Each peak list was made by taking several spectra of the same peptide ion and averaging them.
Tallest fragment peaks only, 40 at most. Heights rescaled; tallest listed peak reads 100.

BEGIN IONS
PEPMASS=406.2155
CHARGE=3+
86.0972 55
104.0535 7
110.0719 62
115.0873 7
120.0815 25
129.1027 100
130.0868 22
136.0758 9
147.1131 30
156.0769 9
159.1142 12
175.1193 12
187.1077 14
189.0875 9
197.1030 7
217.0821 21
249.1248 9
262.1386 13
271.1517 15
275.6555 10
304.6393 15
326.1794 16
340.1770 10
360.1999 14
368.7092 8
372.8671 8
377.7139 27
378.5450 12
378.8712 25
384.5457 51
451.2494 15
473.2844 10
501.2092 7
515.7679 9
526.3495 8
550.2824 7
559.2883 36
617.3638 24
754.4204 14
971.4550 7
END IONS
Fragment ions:
147.1131 y1 +K
262.1386 y2 +D
617.3638 y6
754.4204 y7 +H
377.7139 y7++
451.2494 y8++ +F
515.7679 y9++ +E
559.2883 y10++ +S
187.1077 b2 +VS
129.1027 y1-H2O
130.0868 y1-NH3
368.7092 y7-H2O++
550.2824 y10-H2O++
159.1142 a2
189.0875 internal-SE-CO
217.0821 internal-SE
501.2092 internal-SEFH
86.0972 Imm-L/I
110.0719 Imm-H
120.0815 Imm-F
Proposed peptide: VSEFHGGKIDK, 99%
Molecular formula: C54H85N15O17 | Calculated monoisotopic mass: 1215.6248 Da | Order taken from the database: G6-I9

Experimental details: The sample was sourced from Escherichia coli. Ions fragmented via HCD.